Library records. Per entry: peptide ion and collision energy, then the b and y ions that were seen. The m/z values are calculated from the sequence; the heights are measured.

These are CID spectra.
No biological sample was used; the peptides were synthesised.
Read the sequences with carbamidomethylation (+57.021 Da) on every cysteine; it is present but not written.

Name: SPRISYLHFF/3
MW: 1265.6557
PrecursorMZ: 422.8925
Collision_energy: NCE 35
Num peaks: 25
166.086 17 y1
171.100 2 b3²⁺
185.092 3 b2
225.610 2 y3²⁺
227.642 15 b4²⁺
271.158 64 b5²⁺
282.152 7 y4²⁺
313.155 27 y2
341.193 9 b3
352.690 16 b6²⁺
363.684 56 y5²⁺
407.200 72 y6²⁺
409.232 16 b7²⁺
450.214 18 y3
454.277 34 b4
463.742 18 y7²⁺
477.761 82 b8²⁺
541.309 65 b5
551.296 100 b9²⁺
563.298 93 y4
590.319 82 y9²⁺
704.373 9 b6
726.361 54 y5
813.393 13 y6
817.457 11 b7

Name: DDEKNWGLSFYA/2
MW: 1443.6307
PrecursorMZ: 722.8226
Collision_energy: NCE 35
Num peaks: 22
253.118 32 y2
360.104 3 b3
400.187 7 y3
487.219 36 y4
488.199 11 b4
523.233 2 b9²⁺
596.767 6 b10²⁺
600.303 12 y5
602.242 9 b5
607.796 10 y10²⁺
657.324 26 y6
665.309 15 y11²⁺
678.299 68 b11²⁺
788.321 27 b6
843.404 11 y7
845.342 9 b7
957.446 8 y8
958.427 100 b8
1045.458 21 b9
1085.542 6 y9
1192.527 43 b10
1214.584 2 y10

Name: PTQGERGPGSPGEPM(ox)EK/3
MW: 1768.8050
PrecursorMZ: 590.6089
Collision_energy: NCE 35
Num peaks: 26
199.108 7 b2
327.166 3 b3
402.184 25 y7²⁺
440.717 2 b9²⁺
445.700 2 y8²⁺
484.233 11 b10²⁺
513.230 3 b5
520.244 21 y4
522.737 2 y10²⁺
532.760 2 b11²⁺
561.270 2 b12²⁺
625.792 12 b13²⁺
629.298 5 y12²⁺
669.331 1 b6
693.820 4 y13²⁺
706.308 5 y6
722.330 61 y14²⁺
726.353 2 b7
747.836 1 b15²⁺
786.360 100 y15²⁺
803.360 21 y7
812.357 3 b16²⁺
836.883 54 y16²⁺
880.427 3 b9
890.392 1 y8
967.459 10 b10

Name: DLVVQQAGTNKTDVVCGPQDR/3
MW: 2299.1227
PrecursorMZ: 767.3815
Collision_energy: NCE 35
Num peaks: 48
229.118 6 b2
258.132 2 y4²⁺
290.146 5 y2
328.187 20 b3
366.658 19 y6²⁺
416.193 14 y7²⁺
418.204 1 y3
427.255 15 b4
465.727 9 y8²⁺
515.257 22 y4
523.240 3 y9²⁺
555.314 6 b5
572.279 97 y5
573.764 30 y10²⁺
577.812 6 b11²⁺
628.336 11 b12²⁺
683.372 13 b6
685.849 34 b13²⁺
694.833 12 y12²⁺
732.309 100 y6
735.383 91 b14²⁺
745.357 29 y13²⁺
754.409 23 b7
773.868 1 y14²⁺
784.918 43 b15²⁺
809.386 30 y15²⁺
811.431 3 b8
831.378 44 y7
864.933 71 b16²⁺
873.415 22 y16²⁺
893.444 16 b17²⁺
912.479 6 b9
930.446 20 y8
937.445 34 y17²⁺
941.970 3 b18²⁺
986.979 42 y18²⁺
1005.999 2 b19²⁺
1026.521 5 b10
1036.513 24 y19²⁺
1045.473 17 y9
1063.513 5 b20²⁺
1146.521 4 y10
1154.616 2 b11
1255.664 2 b12
1370.691 4 b13
1388.659 1 y12
1469.759 7 b14
1568.828 2 b15

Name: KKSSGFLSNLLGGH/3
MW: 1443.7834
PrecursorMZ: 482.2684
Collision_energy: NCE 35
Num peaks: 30
156.077 11 y1
213.098 5 y2
248.648 2 y5²⁺
257.197 2 b2
270.120 39 y3
305.669 4 y6²⁺
318.179 3 b6²⁺
344.229 2 b3
349.185 9 y7²⁺
374.721 23 b7²⁺
383.204 100 y4
405.727 10 y8²⁺
418.237 22 b8²⁺
431.261 3 b4
475.259 12 b9²⁺
488.283 3 b5
496.288 31 y5
531.801 54 b10²⁺
588.343 29 b11²⁺
594.804 2 y12²⁺
610.331 30 y6
616.854 3 b12²⁺
635.351 16 b6
645.364 6 b13²⁺
658.852 10 y13²⁺
697.363 40 y7
748.435 18 b7
810.447 3 y8
835.467 5 b8
949.510 3 b9

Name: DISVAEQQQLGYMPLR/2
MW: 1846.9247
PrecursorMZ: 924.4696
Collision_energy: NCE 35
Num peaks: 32
288.203 2 y2
316.150 2 b3
385.256 42 y3
486.256 4 b5
489.265 4 y8²⁺
516.296 39 y4
553.295 4 y9²⁺
615.298 12 b6
617.324 9 y10²⁺
679.360 26 y5
681.845 4 y11²⁺
717.364 5 y12²⁺
736.381 39 y6
743.357 16 b7
766.898 9 y13²⁺
810.414 28 y14²⁺
849.465 44 y7
866.956 100 y15²⁺
871.416 46 b8
977.524 14 y8
999.474 12 b9
1105.582 19 y9
1112.558 18 b10
1169.580 11 b11
1233.641 12 y10
1332.643 26 b12
1362.683 11 y11
1433.721 4 y12
1463.683 32 b13
1560.736 2 b14
1619.821 4 y14
1673.820 12 b15

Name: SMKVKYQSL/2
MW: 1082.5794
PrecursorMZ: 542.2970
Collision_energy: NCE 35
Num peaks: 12
219.134 19 y2
347.193 11 y3
433.261 100 y7²⁺
446.243 43 b4
476.750 15 b8²⁺
498.781 12 y8²⁺
510.256 14 y4
574.338 10 b5
638.351 46 y5
737.419 80 y6
865.514 58 y7
952.492 2 b8

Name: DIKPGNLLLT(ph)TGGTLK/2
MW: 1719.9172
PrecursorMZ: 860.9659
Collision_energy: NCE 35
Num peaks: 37
260.197 2 y2
357.213 5 b3
361.245 3 y3
418.266 1 y4
426.253 1 b8²⁺
454.266 1 b4
475.287 4 y5
482.795 2 b9²⁺
492.262 2 y9²⁺
511.287 8 b5
573.302 4 b10²⁺
576.335 20 y6
623.826 7 b11²⁺
625.330 5 b6
634.336 19 y12²⁺
652.336 5 b12²⁺
680.847 8 b13²⁺
682.863 25 y13²⁺
731.371 8 b14²⁺
738.414 17 b7
746.910 30 y14²⁺
757.349 13 y7
787.913 12 b15²⁺
803.452 100 y15²⁺
851.499 99 b8
870.433 5 y8
964.583 8 b9
983.517 9 y9
1096.601 4 y10
1145.597 3 b10
1246.644 1 b11
1267.666 17 y12
1360.687 2 b13
1364.719 60 y13
1461.735 1 b14
1492.813 1 y14
1574.819 4 b15

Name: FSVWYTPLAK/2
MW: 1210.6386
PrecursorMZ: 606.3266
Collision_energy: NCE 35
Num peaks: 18
218.150 2 y2
235.108 8 b2
334.176 7 b3
428.287 22 y4
439.742 3 y7²⁺
489.276 40 y8²⁺
520.255 24 b4
529.334 31 y5
532.792 5 y9²⁺
683.319 7 b5
692.398 89 y6
784.366 6 b6
878.477 100 y7
881.419 1 b7
977.545 24 y8
994.503 1 b8
1064.578 5 y9
1065.540 8 b9

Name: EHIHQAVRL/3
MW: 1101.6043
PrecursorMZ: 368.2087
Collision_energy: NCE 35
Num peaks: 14
259.130 3 b4²⁺
267.109 6 b2
288.203 6 y2
293.687 17 y5²⁺
323.159 5 b5²⁺
358.677 4 b6²⁺
380.193 2 b3
387.271 13 y3
418.759 100 y7²⁺
458.309 19 y4
486.262 11 b8²⁺
487.288 3 y8²⁺
517.252 7 b4
586.367 10 y5

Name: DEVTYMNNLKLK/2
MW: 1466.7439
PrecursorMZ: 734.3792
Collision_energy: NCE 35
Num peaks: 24
245.077 32 b2
260.197 9 y2
344.145 18 b3
388.292 13 y3
430.755 2 y7²⁺
445.193 17 b4
501.376 8 y4
512.286 12 y8²⁺
562.810 73 y9²⁺
608.256 7 b5
612.344 100 y10²⁺
615.419 13 y5
676.866 45 y11²⁺
729.462 7 y6
739.297 1 b6
853.340 3 b7
860.502 85 y7
967.383 4 b8
1023.566 90 y8
1080.467 22 b9
1124.613 97 y9
1208.562 5 b10
1223.682 10 y10
1321.646 26 b11

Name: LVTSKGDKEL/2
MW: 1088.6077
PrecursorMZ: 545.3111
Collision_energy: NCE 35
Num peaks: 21
213.160 18 b2
261.145 2 y2
314.207 6 b3
345.195 2 y6²⁺
389.239 7 y3
401.239 2 b4
415.243 1 b8²⁺
439.235 81 y8²⁺
479.764 63 b9²⁺
488.769 54 y9²⁺
504.266 4 y4
529.334 6 b5
561.288 17 y5
586.356 2 b6
689.383 8 y6
701.383 12 b7
776.415 18 y7
829.478 22 b8
877.463 100 y8
958.520 3 b9
976.531 3 y9